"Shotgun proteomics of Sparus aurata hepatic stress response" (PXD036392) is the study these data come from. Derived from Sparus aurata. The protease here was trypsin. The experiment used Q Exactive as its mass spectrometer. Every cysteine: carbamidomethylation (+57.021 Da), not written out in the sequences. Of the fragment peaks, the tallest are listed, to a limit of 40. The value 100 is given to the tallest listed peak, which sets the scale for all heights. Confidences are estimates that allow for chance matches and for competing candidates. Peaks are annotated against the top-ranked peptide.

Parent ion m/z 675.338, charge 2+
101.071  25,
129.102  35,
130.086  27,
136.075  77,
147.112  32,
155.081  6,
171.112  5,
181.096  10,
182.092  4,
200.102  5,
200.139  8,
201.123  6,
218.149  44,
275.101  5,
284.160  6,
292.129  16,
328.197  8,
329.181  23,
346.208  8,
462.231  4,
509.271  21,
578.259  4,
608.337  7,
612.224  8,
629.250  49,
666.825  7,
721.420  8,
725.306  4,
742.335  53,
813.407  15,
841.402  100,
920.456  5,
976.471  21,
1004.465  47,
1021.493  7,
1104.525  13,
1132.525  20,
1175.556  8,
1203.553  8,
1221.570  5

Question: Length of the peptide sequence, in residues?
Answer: Residue count: 11.

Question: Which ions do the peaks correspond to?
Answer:
147.112,y1 +K
218.149,y2 +A
346.208,y3 +Q
509.271,y4 +Y
608.337,y5 +V
721.420,y6 +L
629.250,b5
742.335,b6 +L
841.402,b7 +V
1004.465,b8 +Y
1132.525,b9 +Q
1203.553,b10 +A
129.102,y1-H2O
130.086,y1-NH3
200.139,y2-H2O
201.123,y2-NH3
328.197,y3-H2O
329.181,y3-NH3
612.224,b5-NH3
725.306,b6-NH3
813.407,a7
976.471,a8
1104.525,a9
666.825,precursor-NH3++
200.102,int(QA)
292.129,int(YQ)
462.231,int(VYQA)
101.071,imm(Q)
136.075,imm(Y)

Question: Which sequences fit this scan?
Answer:
1. (ac)-GEREDLVYQAK 0.99

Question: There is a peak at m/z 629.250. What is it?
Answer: m/z 629.250 corresponds to b5, i.e. the first 5 residues (GERED), charge 1+.